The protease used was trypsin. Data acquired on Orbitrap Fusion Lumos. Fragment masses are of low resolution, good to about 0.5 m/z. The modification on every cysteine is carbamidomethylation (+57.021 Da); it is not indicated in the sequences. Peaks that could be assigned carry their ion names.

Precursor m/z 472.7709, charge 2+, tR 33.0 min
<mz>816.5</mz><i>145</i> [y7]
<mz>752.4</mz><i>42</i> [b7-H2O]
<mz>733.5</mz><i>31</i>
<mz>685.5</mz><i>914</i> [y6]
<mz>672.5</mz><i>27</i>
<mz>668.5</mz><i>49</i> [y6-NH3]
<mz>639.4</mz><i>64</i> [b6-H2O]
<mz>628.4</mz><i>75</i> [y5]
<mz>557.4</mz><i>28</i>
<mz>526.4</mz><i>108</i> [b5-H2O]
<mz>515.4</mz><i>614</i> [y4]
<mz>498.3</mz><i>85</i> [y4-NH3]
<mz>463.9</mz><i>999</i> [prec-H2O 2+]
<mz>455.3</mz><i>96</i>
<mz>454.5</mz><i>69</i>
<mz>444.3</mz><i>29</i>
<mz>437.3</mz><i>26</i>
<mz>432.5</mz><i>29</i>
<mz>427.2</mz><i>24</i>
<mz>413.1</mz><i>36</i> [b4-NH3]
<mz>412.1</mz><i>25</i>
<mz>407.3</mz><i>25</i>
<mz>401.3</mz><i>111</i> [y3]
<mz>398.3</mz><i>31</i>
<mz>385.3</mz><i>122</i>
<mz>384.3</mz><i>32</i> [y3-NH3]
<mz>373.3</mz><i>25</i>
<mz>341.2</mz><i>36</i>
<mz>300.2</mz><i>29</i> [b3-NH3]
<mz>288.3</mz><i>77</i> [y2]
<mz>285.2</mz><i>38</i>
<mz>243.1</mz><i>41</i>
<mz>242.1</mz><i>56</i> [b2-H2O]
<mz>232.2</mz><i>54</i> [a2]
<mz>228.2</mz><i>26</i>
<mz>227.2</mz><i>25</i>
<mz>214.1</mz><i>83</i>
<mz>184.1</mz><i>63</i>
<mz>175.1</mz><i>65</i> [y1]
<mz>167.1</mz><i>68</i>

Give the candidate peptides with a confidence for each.
QMGINLLR
Estimated confidence: 99%
Competing matches: none found

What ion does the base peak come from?
Peak m/z 463.9 -> prec-H2O 2+: the whole peptide after loss of water.